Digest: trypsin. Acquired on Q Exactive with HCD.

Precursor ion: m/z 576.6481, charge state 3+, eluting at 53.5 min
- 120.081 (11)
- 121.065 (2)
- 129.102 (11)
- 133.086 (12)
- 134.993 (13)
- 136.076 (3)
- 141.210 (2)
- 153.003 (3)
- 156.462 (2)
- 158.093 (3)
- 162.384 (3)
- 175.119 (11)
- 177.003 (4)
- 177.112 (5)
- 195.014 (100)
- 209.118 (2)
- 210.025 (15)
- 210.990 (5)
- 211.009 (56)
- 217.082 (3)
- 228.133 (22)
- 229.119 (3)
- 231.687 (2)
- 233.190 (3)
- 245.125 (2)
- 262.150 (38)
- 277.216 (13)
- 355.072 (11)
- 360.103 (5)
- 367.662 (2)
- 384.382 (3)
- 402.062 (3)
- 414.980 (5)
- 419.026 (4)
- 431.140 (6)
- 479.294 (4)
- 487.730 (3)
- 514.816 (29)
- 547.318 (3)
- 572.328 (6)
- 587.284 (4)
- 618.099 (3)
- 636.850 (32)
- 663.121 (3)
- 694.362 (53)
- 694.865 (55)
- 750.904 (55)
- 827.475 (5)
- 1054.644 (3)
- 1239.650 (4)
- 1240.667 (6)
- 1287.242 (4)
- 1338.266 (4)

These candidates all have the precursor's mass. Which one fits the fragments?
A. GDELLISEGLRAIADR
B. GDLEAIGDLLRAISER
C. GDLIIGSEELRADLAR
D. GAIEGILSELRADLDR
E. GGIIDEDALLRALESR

E
b and y ions that find a matching peak: 1 for A, 2 for B, 1 for C, 1 for D and 9 for E.

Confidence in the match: near certain
Explained peaks:
- 750.904: y13(2+)
- 694.865: y12(2+) isotope
- 694.362: y12(2+)
- 262.150: y2
- 636.850: y11(2+)
- 514.816: y9(2+)
- 228.133: b3
- 175.119: y1
- 572.328: y10(2+)
- 431.140: internal DEDA
- 827.475: y7-NH3
- 360.103: internal DED
- 479.294: y8(2+)
- 158.093: y1-NH3
- 245.125: y2-NH3